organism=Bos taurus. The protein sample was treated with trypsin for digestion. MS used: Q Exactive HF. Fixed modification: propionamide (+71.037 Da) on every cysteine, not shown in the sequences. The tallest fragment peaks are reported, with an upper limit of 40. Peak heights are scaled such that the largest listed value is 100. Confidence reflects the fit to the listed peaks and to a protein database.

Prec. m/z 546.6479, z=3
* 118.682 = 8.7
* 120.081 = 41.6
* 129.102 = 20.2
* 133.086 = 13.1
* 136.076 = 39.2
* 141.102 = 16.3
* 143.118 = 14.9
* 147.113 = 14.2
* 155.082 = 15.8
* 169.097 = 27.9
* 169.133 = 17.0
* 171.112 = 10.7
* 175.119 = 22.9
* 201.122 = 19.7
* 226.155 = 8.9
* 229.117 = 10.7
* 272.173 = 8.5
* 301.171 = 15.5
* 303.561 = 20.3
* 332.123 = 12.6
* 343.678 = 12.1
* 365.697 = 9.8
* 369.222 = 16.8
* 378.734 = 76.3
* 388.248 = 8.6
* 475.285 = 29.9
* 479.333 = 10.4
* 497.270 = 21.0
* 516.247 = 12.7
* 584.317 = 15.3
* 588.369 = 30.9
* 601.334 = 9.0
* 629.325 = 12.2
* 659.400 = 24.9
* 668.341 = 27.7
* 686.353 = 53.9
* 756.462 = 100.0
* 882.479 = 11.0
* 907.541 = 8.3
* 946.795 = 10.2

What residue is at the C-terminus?
That is lysine (K).

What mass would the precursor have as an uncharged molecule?
The value is 1636.922 Da, the product of (m/z − 1.00728) and 3.

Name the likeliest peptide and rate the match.
1. PTIM(ox)GIGPVPAISGALK - 0.95

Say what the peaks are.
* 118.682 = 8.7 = unknown
* 120.081 = 41.6 = unknown
* 129.102 = 20.2 = y1-H2O
* 133.086 = 13.1 = unknown
* 136.076 = 39.2 = unknown
* 141.102 = 16.3 = int PA-CO
* 143.118 = 14.9 = unknown
* 147.113 = 14.2 = y1
* 155.082 = 15.8 = int GP
* 169.097 = 27.9 = int PA
* 169.133 = 17.0 = unknown
* 171.112 = 10.7 = a2
* 175.119 = 22.9 = unknown
* 201.122 = 19.7 = int IS
* 226.155 = 8.9 = unknown
* 229.117 = 10.7 = unknown
* 272.173 = 8.5 = unknown
* 301.171 = 15.5 = unknown
* 303.561 = 20.3 = unknown
* 332.123 = 12.6 = unknown
* 343.678 = 12.1 = unknown
* 365.697 = 9.8 = unknown
* 369.222 = 16.8 = unknown
* 378.734 = 76.3 = y8++
* 388.248 = 8.6 = y4
* 475.285 = 29.9 = y5
* 479.333 = 10.4 = unknown
* 497.270 = 21.0 = int PAISGA
* 516.247 = 12.7 = b5
* 584.317 = 15.3 = unknown
* 588.369 = 30.9 = y6
* 601.334 = 9.0 = a6
* 629.325 = 12.2 = b6
* 659.400 = 24.9 = y7
* 668.341 = 27.7 = b7-H2O
* 686.353 = 53.9 = b7
* 756.462 = 100.0 = y8
* 882.479 = 11.0 = b9
* 907.541 = 8.3 = unknown
* 946.795 = 10.2 = unknown

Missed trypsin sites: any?
None were missed.

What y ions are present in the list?
y1, y4, y5, y6, y7 and y8.